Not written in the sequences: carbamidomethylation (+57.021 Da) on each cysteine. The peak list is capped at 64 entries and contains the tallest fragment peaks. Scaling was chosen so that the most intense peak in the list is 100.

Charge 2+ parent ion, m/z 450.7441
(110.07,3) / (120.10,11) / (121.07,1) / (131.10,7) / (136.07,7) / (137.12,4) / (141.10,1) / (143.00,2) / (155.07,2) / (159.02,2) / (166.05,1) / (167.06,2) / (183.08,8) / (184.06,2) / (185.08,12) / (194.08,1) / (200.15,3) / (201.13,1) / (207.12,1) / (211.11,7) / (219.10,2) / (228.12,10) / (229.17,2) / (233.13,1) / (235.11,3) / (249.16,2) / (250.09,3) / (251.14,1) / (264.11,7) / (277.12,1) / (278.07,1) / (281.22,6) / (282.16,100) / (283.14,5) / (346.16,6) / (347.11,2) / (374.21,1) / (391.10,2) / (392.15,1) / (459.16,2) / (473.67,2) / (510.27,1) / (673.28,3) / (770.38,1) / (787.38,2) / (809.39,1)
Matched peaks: y_1 +R(+10) at 185.08 | y_2 +P at 282.16 | y_5 +YLD at 673.28 | y_6 +N at 787.38 | b_2 +LN at 228.12 | y_1-H2O at 167.06 | y_2-H2O at 264.11 | b_2-NH3 at 211.11 | a_2 at 200.15 | immonium Y at 136.07
Leading candidate: LNYLDPR(+10)
Est. probability: 99%
Modified residues: a heavy SILAC label on R7
Calculated mass: 899.4740 Da
Precursor mass error: -0.4 ppm
Matched intensity: 62%
Bond coverage: 4 of 6
Neutral mass: 899.474 Da

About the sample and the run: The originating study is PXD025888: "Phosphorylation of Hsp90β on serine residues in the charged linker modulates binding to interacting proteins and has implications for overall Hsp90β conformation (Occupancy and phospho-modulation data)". This sample is of Homo sapiens origin. Instrument = Orbitrap Fusion. Expect fragment mass errors of up to 0.5 m/z.